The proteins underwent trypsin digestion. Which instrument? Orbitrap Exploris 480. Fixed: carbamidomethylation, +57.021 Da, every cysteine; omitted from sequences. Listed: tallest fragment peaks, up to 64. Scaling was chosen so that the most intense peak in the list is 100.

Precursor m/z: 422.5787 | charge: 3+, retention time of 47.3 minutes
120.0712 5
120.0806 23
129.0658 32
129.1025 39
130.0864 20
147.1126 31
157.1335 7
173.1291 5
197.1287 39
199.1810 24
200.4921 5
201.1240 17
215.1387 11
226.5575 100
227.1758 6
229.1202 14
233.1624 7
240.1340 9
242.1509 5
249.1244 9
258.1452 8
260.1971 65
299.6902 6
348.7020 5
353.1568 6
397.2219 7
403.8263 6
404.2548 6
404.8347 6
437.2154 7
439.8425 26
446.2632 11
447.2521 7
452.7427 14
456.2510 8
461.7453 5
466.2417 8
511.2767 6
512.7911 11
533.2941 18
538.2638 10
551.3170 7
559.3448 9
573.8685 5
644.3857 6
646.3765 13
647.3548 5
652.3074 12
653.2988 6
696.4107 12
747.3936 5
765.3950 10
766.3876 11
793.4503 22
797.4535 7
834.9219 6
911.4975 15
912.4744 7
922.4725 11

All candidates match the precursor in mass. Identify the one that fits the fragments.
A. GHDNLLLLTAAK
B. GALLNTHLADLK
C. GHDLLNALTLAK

GALLNTHLADLK, labeled B.

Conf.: 0.99
Explained peaks: [(260.20, "y2"), (129.10, "y1-H2O"), (129.07, "b2"), (147.11, "y1"), (130.09, "y1-NH3"), (911.50, "y8"), (696.41, "y6"), (446.26, "y4"), (512.79, "y9++"), (559.34, "y5"), (466.24, "int LNTH"), (456.25, "y8++"), (797.45, "y7"), (447.25, "y8-H2O++"), (437.22, "int HLAD"), (353.16, "int NTH"), (348.70, "y6++"), (242.15, "b3")]